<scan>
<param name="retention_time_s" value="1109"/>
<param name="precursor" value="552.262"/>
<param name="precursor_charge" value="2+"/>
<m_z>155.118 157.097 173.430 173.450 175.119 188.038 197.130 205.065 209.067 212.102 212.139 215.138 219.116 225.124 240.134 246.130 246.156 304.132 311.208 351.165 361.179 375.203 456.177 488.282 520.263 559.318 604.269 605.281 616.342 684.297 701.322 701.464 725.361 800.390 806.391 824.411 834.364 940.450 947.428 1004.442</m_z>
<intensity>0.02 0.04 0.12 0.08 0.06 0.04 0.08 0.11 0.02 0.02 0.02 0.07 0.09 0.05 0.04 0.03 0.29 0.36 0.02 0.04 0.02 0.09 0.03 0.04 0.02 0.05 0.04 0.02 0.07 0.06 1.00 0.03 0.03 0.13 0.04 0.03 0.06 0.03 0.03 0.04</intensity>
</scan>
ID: VGM(+15.99)VPNEDAR
ID confidence: 99%
PTMs: oxidation on M3
Molecular formula: C44H74N14O17S
Theoretical neutral mass: 1102.5077 Da
Cleavages seen: 8 of 9
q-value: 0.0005
Protein match: Solute-binding lipoprotein (CD630_11310, Q18AZ4)
Residues: 230-239
Precursor neutral mass: 1102.509 Da
Stretches of unproven order: N6-E7
Assigned peaks:
- 701.322: y6
- 304.132: b3
- 246.156: y2
- 800.390: y7
- 205.065: int(GM(+15.99))
- 197.130: int(VP)
- 175.119: y1
- 684.297: y6-NH3
- 240.134: b3-CH4SO
- 157.097: b2
- 1004.442: y9
- 604.269: y5
- 351.165: y6²⁺
- 940.450: y9-CH4SO
- 947.428: y8
- 520.263: p-CH4SO²⁺
- 212.102: int(PN)
- 361.179: y3

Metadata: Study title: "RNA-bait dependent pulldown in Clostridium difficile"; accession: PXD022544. Sample organism: Clostridioides difficile 630. RNA-binding proteins of Clostridium difficile strain 630 were captured from cell lysate with biotinylated bait RNAs on streptavidin beads and identified by mass spectrometry. Sample conditions: strain: 630; material: cell lysate; extract: RNA-bait pull-down eluate (streptavidin beads). Digestion: trypsin. Mass spectrometer Orbitrap Fusion, fragmentation HCD.